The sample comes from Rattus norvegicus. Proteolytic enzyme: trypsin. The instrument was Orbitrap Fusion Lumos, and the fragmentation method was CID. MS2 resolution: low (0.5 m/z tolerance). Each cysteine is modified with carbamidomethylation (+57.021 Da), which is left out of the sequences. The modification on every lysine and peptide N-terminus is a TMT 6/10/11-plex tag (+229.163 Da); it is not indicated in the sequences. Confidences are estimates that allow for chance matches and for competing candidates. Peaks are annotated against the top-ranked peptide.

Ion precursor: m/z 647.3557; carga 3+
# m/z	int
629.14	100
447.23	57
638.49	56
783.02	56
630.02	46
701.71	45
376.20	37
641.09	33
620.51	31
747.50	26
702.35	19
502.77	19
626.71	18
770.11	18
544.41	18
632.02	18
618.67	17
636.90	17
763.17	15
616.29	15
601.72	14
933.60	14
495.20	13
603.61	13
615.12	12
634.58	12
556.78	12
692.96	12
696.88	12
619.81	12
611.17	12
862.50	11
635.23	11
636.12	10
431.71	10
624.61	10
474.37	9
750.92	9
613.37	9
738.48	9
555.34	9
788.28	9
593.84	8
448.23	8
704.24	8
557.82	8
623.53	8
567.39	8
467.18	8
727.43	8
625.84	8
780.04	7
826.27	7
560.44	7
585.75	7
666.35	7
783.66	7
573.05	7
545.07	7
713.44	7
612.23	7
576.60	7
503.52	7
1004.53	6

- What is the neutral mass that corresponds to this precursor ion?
  Computed: 1939.045 Da. Method: (m/z − 1.00728) × 3.

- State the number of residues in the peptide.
  Residues: 14.

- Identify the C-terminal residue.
  The residue is lysine (K).

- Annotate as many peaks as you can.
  {"y1": 376.20, "y2": 447.23, "y3": 560.44, "b6": 862.50, "b7": 933.60, "b7^2+": 467.18, "b8": 1004.53, "b8^2+": 502.77, "b12^2+": 747.50, "b13^2+": 783.02, "y4-H2O": 702.35, "b9-H2O^2+": 544.41, "b12-H2O^2+": 738.48, "y12^2+ or b5": 763.17, "y2 M+1": 448.23}

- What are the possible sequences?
  SVEFAVAATDCIAK 99%

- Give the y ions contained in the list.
  y1, y2 and y3.

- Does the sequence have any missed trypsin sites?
  None were missed.

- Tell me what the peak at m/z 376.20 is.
  The ion y1 accounts for m/z 376.20: the last residue (K), charge 1+.